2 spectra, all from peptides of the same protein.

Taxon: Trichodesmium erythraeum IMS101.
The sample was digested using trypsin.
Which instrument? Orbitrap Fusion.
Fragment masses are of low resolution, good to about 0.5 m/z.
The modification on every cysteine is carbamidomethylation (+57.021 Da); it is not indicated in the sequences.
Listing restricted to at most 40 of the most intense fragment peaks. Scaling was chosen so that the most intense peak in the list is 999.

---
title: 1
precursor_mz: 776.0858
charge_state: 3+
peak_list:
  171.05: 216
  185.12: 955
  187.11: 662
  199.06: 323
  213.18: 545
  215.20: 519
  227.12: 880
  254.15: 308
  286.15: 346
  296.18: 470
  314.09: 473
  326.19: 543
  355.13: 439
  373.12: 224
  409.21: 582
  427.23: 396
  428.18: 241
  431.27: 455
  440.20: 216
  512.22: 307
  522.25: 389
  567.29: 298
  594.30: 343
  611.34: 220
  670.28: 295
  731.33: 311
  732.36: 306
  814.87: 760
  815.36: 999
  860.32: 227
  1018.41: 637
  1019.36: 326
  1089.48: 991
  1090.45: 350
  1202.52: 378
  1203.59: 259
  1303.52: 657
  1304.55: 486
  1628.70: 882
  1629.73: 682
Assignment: VITIASIPEVTIASAEHYHFK
Confidence: 0.99
Peak annotations: y14^2 815.36, y9 1089.48, a2 185.12, y14 1628.70, y14 isotope 1629.73, y11 1303.52, y8 1018.41, b4-H2O 409.21, b2 213.18, y11 isotope 1304.55, b3 314.09, b3-H2O 296.18, y3 431.27, b4 427.23, y10 1202.52, y9 isotope 1090.45, a3 286.15, y4 594.30, y8 isotope 1019.36, y5 731.33, b10^2 512.22, b6-H2O 567.29, a7 670.28, y10 isotope 1203.59, y6 860.32

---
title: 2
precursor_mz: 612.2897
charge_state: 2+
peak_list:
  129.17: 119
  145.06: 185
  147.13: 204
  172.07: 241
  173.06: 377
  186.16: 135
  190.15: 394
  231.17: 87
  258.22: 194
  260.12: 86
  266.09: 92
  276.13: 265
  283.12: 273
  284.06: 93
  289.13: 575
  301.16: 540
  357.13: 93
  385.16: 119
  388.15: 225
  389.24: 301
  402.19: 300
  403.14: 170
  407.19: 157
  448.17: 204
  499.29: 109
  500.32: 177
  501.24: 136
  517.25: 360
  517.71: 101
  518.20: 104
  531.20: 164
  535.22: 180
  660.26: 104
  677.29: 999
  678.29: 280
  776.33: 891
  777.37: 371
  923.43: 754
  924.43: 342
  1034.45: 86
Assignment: DGQFVCQIEK
Confidence: 0.99
Peak annotations: y5 677.29, y6 776.33, y7 923.43, b3 301.16, b2 173.06, y6 isotope 777.37, y4 517.25, y7 isotope 924.43, y3 389.24, y5 isotope 678.29, b3-H2O 283.12, y2 276.13, y1 147.13, b4 448.17, y2-H2O 258.22, a2 145.06, y4-NH3 500.32, y1-H2O 129.17, y4-H2O 499.29, y5-NH3 660.26, y8-NH3 1034.45

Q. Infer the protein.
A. Phage Tail Collar (Tery_1091, Q116W7).

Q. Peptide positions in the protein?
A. VITIASIPEVTIASAEHYHFK (50-70), DGQFVCQIEK (358-367).

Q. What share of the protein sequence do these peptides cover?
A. Residues covered: 31; residues in the protein: 671; coverage: 5%.